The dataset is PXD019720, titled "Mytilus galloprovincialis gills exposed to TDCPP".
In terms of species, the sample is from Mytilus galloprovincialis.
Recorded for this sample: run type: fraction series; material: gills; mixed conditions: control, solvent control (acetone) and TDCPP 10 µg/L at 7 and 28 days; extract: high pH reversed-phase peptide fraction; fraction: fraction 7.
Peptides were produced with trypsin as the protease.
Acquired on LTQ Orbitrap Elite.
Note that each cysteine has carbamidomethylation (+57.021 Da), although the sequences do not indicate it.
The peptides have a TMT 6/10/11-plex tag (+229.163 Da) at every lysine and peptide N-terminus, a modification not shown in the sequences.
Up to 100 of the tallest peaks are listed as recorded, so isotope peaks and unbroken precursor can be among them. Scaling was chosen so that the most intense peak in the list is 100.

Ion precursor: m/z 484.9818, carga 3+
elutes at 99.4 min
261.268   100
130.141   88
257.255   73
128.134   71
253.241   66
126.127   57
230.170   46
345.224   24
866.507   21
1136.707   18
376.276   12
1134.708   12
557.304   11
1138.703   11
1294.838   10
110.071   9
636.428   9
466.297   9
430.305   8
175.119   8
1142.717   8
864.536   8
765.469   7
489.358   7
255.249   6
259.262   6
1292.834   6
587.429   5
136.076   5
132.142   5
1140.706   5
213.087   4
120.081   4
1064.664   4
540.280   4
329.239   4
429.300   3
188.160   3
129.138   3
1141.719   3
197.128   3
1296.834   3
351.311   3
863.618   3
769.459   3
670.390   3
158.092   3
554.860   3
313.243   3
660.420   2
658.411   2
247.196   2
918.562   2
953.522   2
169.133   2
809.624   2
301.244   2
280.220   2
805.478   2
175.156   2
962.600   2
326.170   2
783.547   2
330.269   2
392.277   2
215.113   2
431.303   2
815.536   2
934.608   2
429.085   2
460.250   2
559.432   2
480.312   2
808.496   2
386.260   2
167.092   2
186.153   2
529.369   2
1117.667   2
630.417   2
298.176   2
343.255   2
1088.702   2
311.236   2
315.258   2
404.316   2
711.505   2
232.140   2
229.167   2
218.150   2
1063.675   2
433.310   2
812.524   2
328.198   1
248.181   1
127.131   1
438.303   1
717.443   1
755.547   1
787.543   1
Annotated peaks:
y1 +R 175.119
y2 +G 232.140
y3 +I 345.224
y4 +D 460.250
y5 +P 557.304
y6 +I 670.390
y7 +V 769.459
y8 +P 866.507
b1 +K 587.429
b3 +PV 783.547
b3++ 392.277
b6++ +IPD 554.860
y1-NH3 158.092
y2-NH3 215.113
y3-NH3 328.198
y5-NH3 540.280
a1 559.432
a3 755.547
tag ion 230.170
reporter 126.127
reporter 127.131
reporter 128.134
reporter 129.138
reporter 130.141
ID: KPVIPDIGR 90%
Modified residues: only the fixed ones; Monoisotopic mass: 1451.9230 Da; Mass error: +0.4 ppm; Matched intensity: 41%; Backbone bonds with an ion: 8 of 8; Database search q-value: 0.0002; Protein: DUF4709 domain-containing protein (MGAL_10B081470, A0A8B6DS57); Protein's organism: Mytilus galloprovincialis; Observed mass: 1451.924 Da; Residues the ladder does not order: none